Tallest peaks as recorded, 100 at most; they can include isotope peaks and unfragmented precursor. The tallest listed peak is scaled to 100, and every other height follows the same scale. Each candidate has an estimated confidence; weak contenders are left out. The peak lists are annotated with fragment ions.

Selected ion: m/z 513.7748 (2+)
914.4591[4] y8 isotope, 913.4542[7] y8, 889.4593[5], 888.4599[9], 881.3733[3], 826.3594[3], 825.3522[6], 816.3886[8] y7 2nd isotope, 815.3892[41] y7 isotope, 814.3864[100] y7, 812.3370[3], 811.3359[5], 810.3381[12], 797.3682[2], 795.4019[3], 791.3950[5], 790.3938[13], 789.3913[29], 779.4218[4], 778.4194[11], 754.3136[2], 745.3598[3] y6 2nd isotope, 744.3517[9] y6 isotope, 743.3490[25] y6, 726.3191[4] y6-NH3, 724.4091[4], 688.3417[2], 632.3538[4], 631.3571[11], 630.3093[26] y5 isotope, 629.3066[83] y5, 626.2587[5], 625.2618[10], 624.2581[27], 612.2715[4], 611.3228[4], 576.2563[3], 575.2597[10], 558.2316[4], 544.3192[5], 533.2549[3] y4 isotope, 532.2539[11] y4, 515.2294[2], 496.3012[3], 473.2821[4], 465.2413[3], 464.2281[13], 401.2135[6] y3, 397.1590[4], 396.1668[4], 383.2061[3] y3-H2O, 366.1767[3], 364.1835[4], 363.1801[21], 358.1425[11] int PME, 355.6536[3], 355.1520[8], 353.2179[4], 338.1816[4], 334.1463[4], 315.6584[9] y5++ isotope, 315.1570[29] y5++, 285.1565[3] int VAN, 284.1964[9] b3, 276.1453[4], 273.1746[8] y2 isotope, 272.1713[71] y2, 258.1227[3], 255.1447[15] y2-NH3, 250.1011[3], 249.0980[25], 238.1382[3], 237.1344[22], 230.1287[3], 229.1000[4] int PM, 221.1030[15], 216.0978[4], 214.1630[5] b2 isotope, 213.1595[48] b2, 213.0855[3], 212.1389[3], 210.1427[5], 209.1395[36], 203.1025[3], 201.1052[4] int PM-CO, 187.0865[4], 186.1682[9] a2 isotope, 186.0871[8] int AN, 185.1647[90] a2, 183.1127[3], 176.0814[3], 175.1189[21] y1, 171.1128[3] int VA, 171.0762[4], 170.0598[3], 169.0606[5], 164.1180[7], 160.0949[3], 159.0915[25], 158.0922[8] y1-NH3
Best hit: LVANPMEPR
Probability correct: 99%
Competing matches: none in contention
Calculated mass: 1025.5328 Da | Explained intensity: 59% | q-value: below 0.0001 | Source protein: Carbon monoxide dehydrogenase, large subunit (coxL-1, Q5LT95) | Observed mass: 1025.535 Da | Order taken from the database: none
Probable co-eluting peptide: HVTIPDMGR (2+, m/z 513.26): b2 237.1344, b3 338.1816, y3 363.1801, y5 575.2597, y6 688.3417, y7 789.3913, y8 888.4599

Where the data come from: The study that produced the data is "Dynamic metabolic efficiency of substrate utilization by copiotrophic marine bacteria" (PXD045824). Species listed for the study: Alteromonas macleodii and Ruegeria pomeroyi DSS-3. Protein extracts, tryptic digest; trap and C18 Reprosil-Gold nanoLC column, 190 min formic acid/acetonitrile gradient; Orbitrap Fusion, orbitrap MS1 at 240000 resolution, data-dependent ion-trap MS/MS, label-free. Protein digestion was performed with trypsin. MS used: Orbitrap Fusion.